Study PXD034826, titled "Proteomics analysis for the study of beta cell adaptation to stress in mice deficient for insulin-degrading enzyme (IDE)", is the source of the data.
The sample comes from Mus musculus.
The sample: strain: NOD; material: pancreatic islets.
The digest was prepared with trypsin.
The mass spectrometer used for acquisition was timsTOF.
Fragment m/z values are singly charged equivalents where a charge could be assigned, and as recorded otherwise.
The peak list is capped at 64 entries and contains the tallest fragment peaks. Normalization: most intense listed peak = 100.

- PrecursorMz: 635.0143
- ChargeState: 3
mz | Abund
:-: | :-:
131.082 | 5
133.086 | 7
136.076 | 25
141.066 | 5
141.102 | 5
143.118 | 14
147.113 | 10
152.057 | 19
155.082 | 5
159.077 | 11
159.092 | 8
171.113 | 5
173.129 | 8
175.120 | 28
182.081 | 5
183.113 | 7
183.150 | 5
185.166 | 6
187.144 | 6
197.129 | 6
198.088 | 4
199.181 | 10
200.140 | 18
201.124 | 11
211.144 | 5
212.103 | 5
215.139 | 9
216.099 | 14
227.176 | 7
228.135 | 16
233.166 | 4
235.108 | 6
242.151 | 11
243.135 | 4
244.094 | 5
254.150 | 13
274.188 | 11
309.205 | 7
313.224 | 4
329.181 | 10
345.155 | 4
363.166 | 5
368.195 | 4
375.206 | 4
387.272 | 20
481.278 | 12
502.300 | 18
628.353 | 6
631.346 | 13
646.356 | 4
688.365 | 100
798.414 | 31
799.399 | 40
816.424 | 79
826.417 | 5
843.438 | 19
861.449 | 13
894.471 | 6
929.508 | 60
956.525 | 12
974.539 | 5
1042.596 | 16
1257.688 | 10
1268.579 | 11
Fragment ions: {"175.120": "y1 +R", "274.188": "y2 +V", "387.272": "y3 +I", "502.300": "y4 +D", "631.346": "y5 +E", "688.365": "y6 +G", "816.424": "y7 +Q", "929.508": "y8 +L", "1042.596": "y9 +I", "1257.688": "y11 +SQ", "159.077": "b2 +GT", "329.181": "b4 +LG", "646.356": "b7 +GLF", "861.449": "b9 +SQ", "974.539": "b10 +I", "798.414": "y7-H2O", "799.399": "y7-NH3", "141.066": "b2-H2O", "254.150": "b3-H2O", "368.195": "b5-H2O", "481.278": "b6-H2O", "628.353": "b7-H2O", "843.438": "b9-H2O", "956.525": "b10-H2O", "131.082": "a2", "143.118": "int(LG-CO)", "171.113": "int(LG)", "187.144": "int(TL-CO)", "197.129": "int(TL-H2O)", "198.088": "int(SQ-H2O)", "199.181": "int(IL-CO)", "215.139": "int(TL)", "216.099": "int(SQ)", "227.176": "int(IL)", "228.135": "int(LGG)", "235.108": "int(FS)", "242.151": "int(QI)", "345.155": "int(FSQ-H2O)", "363.166": "int(FSQ)", "375.206": "int(GGLF)"}
Top hit: GTLGGLFSQILQGEDIVR - 0.99
Modifications: none; Elemental formula: C84H139N23O27; Matched intensity: 77%; Bonds covered: 12 of 17; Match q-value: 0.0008; Taxon: Mus musculus; Order taken from the database: G1-T2, L3-G4, G5-F7, S8-Q9